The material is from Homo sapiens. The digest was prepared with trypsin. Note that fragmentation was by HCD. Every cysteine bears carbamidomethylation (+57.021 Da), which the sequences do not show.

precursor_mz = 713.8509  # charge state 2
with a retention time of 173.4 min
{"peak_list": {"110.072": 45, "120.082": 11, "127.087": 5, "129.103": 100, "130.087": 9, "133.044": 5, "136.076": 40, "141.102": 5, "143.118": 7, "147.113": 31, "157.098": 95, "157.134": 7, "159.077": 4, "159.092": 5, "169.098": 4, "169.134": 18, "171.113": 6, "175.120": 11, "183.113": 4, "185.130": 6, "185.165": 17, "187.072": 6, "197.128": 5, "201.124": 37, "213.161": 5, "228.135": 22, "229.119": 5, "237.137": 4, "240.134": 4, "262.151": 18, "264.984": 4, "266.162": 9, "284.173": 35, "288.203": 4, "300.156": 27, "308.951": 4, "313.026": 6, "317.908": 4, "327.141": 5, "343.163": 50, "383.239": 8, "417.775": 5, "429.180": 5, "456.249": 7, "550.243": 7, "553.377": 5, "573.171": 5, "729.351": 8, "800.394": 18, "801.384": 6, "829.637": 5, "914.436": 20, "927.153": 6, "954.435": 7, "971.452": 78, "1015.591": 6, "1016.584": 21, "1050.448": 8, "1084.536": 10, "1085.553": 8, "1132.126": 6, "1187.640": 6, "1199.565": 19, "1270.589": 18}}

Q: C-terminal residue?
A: Lysine, symbol K.

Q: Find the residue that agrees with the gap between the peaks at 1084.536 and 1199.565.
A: Observed difference: 115.029. Matching residue: aspartate (D). Residue mass: 115.027.

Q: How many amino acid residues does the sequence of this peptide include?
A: Its length is 12 residues.

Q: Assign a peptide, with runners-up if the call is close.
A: (carb)-IADLGNACWVHK [very strong]

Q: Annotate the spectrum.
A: y1 +K at 147.11; y2 +H at 284.17; y3 +V at 383.24; y5 +CW at 729.35; y6 +A at 800.39; y7 +N at 914.44; y8 +G at 971.45; y9 +L at 1084.54; y10 +D at 1199.57; y11 +A at 1270.59; b1 +(carb)-I at 157.10; b2 +A at 228.14; b3 +D at 343.16; b4 +L at 456.25; y1-NH3 at 130.09; y2-H2O at 266.16; y8-NH3 at 954.44; a1 at 129.10; internal-LG-CO at 143.12; internal-AD-CO at 159.08; internal-LG at 171.11; internal-AD at 187.07; internal-DL-CO at 201.12; internal-DL at 229.12; internal-VH at 237.14; internal-ADL at 300.16; immonium H at 110.07; immonium C(cam) at 133.04; immonium W at 159.09

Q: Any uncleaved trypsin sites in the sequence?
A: No site was missed.

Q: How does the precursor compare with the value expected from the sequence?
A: The error is +3.5 ppm, given a calculated m/z of 713.8484.

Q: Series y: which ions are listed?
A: y1, y2, y3, y5, y6, y7, y8, y9, y10 and y11.

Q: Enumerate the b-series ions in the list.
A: b1, b2, b3 and b4.